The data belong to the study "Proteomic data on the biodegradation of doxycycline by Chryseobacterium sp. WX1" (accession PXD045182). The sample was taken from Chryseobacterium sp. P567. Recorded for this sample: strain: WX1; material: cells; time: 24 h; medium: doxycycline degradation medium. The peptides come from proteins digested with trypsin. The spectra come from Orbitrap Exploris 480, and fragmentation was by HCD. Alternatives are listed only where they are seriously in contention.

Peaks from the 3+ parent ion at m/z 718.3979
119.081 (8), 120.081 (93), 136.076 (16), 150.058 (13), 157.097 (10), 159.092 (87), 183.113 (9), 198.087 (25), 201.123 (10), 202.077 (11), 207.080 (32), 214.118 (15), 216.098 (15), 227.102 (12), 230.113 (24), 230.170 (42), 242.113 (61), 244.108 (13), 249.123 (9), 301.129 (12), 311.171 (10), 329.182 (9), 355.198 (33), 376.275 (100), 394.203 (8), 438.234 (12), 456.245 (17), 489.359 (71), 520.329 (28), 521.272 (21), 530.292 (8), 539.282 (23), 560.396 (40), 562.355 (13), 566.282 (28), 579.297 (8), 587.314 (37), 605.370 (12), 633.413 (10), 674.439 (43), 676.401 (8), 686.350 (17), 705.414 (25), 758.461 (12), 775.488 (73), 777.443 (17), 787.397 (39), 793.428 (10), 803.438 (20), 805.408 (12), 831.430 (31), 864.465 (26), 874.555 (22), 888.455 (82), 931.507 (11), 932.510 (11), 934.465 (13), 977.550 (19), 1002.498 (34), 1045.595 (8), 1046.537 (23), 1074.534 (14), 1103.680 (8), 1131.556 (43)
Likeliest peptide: (+229.16)-ADYLTAIWNVTNWK(+229.16)
Conf.: very strong
Molecular formula: C96[13C]8H155N21[15N]2O26 | Calculated mass: 2152.1723 Da | Intensity explained: 21% | Cleavages seen: 8 of 13 | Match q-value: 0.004 | Order not fixed by the main ion series: A1-Y3, L4-T5, W8-V10
Fragment assignments:
ion	m/z
y(1)	376.275
immonium W	159.092
tag ion	230.170
b(6)	864.465
b(7)	977.550
y(4)	777.443
immonium Y	136.076
y(2)	562.355
b(5)	793.428
y(3)	676.401
b(3)	579.297